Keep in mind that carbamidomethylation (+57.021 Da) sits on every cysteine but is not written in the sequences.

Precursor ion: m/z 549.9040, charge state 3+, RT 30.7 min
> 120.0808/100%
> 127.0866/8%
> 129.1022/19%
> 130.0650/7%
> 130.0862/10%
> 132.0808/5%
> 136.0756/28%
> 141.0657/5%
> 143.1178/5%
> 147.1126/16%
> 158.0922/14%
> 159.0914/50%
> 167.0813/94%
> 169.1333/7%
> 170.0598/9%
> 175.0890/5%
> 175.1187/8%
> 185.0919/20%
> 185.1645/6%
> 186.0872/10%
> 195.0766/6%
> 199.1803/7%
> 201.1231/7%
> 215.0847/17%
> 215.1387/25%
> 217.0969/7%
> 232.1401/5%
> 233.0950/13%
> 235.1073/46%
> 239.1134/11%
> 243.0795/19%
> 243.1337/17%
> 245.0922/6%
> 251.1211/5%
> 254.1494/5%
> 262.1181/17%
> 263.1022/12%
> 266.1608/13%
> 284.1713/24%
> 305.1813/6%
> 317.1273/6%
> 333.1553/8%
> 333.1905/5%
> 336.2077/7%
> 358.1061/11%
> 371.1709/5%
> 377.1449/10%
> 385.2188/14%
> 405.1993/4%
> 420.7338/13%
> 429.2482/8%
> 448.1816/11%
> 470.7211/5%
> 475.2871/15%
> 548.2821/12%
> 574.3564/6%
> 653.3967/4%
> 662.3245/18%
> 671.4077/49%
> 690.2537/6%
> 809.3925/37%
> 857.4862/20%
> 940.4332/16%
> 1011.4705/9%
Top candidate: EMDFNAMFNYTHK
Confidence: 0.99
Competing matches: nothing close
Mass error: +2.7 ppm
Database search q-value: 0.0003
Neutral mass: 1646.690 Da
Residues the ladder does not order: E1-N5
Assigned peaks: 120.08: Imm-F, 129.10: y1-H2O+, 130.09: y1-NH3+, 136.08: Imm-Y, 147.11: y1+, 233.10: a2+, 243.08: b2-H2O+, 266.16: y2-H2O+, 284.17: y2+, 317.13: internal NAM, 333.16: internal FNA, 358.11: b3-H2O+, 377.14: internal DFN, 385.22: y3+, 405.20: y6++, 448.18: internal DFNA, 470.72: y7++, 548.28: y4+, 662.32: y5+, 690.25: b6-H2O+, 809.39: y6+, 940.43: y7+, 1011.47: y8+
Further peaks fit a co-eluting peptide: LEWPVGIGTK [z=2] - 243.13: b2+, 305.18: y3+, 475.29: y5+, 574.36: y6+, 671.41: y7+, 857.49: y8+

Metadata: For digestion, trypsin was used. Acquired on Q Exactive with HCD.